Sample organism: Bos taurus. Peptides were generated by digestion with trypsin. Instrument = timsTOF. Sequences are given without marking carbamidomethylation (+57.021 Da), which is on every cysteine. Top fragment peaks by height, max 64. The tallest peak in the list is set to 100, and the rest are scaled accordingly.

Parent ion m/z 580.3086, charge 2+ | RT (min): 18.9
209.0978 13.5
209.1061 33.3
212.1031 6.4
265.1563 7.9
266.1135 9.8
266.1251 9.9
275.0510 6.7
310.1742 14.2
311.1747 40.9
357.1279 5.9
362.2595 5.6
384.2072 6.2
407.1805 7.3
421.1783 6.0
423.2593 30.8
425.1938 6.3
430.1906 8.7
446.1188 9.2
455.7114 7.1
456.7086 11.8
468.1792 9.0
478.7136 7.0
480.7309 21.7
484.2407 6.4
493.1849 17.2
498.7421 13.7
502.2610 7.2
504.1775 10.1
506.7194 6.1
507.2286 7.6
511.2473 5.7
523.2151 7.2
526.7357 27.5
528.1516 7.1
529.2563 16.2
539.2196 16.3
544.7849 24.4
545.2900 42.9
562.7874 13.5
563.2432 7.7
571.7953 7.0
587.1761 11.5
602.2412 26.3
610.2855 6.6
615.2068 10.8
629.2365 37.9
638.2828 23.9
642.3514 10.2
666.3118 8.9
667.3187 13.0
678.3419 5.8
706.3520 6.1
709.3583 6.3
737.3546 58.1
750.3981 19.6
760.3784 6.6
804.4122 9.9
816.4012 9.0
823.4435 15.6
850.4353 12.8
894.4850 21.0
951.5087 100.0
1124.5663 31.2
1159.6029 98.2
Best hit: AHGASDVVLYK, very strong, 99%
Modified residues: none | Chemical formula: C52H82N14O16 | Mass error: -0.6 ppm | Intensity explained: 44% | Cleavages seen: 8 of 10 | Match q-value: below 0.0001 | Protein: Phenylalanine--tRNA ligase beta subunit (FARSB, A0AAA9SPL5) | Protein positions: 54-64 | Protein's organism: Bos taurus | Precursor neutral mass: 1158.603 Da
Annotated peaks: 209.1061 -> b2; 266.1251 -> b3; 310.1742 -> y2; 423.2593 -> y3; 539.2196 -> b6; 544.7849 -> y10++; 571.7953 -> precursor-NH3++; 638.2828 -> b7; 709.3583 -> a8; 737.3546 -> b8; 823.4435 -> y7; 850.4353 -> b9; 894.4850 -> y8; 951.5087 -> y9; 1159.6029 -> precursor